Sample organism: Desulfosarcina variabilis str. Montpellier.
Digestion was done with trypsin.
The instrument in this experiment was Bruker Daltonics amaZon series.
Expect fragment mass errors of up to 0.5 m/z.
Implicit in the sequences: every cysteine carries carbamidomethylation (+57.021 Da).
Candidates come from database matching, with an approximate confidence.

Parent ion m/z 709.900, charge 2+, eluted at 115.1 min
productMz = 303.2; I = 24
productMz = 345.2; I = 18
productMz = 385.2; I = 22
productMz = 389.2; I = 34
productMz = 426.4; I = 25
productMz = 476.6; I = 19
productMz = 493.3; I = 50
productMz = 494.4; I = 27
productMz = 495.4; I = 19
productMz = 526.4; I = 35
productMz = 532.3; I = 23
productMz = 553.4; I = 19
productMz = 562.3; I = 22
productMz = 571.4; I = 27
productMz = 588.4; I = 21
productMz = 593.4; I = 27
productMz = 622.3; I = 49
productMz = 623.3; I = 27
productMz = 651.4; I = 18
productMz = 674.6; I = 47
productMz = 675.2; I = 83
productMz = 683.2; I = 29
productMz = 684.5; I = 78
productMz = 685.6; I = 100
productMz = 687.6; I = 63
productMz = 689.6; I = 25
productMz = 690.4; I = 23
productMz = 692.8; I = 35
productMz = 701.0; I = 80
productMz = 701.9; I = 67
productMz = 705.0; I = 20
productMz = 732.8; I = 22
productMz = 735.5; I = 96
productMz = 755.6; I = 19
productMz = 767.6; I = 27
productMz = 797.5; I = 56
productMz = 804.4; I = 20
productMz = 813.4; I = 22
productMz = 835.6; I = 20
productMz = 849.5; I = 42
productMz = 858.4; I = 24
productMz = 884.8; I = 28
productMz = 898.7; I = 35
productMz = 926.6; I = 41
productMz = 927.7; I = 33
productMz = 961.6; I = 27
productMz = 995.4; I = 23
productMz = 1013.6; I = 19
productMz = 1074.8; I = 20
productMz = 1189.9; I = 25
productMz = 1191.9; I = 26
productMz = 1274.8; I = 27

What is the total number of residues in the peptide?
Residue count: 12.

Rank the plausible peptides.
TKDLLILESQMK
ID confidence: confident

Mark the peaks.
493.3: y4
622.3: y5
735.5: y6
961.6: y8
345.2: b3
571.4: b5
684.5: b6
797.5: b7
926.6: b8
1013.6: b9
389.2: y3-NH3
553.4: b5-H2O
701.0: parent-H2O++
623.3: y5 13C